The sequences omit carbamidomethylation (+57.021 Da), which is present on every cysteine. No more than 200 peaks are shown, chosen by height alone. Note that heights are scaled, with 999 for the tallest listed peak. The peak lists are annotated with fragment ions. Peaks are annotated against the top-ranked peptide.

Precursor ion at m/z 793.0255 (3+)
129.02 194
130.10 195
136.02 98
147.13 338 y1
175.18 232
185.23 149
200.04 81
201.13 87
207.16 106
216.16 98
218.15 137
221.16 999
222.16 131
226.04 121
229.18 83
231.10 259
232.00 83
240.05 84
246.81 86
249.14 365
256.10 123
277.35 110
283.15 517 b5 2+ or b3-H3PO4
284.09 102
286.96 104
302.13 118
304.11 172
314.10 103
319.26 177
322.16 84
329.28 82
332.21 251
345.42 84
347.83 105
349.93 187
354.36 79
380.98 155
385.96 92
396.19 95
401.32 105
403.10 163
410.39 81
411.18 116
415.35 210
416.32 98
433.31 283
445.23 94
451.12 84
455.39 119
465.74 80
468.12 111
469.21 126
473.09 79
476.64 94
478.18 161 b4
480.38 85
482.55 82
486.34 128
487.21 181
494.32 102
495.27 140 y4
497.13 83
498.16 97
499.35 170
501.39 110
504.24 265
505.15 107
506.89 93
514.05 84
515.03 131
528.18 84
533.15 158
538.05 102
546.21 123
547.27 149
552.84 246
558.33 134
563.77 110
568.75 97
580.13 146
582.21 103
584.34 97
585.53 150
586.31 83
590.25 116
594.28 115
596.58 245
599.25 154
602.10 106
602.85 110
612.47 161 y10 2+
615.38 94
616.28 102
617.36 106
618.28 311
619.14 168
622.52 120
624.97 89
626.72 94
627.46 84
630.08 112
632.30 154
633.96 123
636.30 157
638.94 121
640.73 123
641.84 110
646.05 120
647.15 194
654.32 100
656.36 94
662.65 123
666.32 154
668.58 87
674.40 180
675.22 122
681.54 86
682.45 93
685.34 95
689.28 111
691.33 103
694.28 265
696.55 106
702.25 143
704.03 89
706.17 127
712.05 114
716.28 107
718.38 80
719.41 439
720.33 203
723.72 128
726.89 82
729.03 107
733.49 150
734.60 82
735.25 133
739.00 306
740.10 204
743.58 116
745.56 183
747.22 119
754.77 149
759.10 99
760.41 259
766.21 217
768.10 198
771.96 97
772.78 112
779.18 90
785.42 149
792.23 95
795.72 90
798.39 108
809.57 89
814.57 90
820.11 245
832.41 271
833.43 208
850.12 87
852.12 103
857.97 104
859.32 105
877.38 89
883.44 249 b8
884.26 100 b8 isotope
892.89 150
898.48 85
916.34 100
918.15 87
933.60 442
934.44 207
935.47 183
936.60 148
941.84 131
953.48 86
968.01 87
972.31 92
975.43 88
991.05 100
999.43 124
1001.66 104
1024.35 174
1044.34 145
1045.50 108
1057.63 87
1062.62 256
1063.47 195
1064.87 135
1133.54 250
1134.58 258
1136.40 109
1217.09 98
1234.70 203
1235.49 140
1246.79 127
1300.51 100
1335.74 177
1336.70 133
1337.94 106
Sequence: RGS[Phospho]PSFGNLASHSM[Oxidation]QQTNSFK 0.70 / RGSPS[Phospho]FGNLASHSM[Oxidation]QQTNSFK 0.20 / RGSPSFGNLAS[Phospho]HSM[Oxidation]QQTNSFK 0.05
Same sequence; the site is what is uncertain.
From protein: Serine/threonine-protein kinase RIM15 (RIM15, P43565); Position in protein: 707-727; Protein's organism: Saccharomyces cerevisiae

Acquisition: Taxon: Saccharomyces cerevisiae. Digestion of the proteins employed trypsin. The experiment used Orbitrap Fusion Lumos as its mass spectrometer. Fragments were measured at unit resolution, so match them within 0.5 m/z.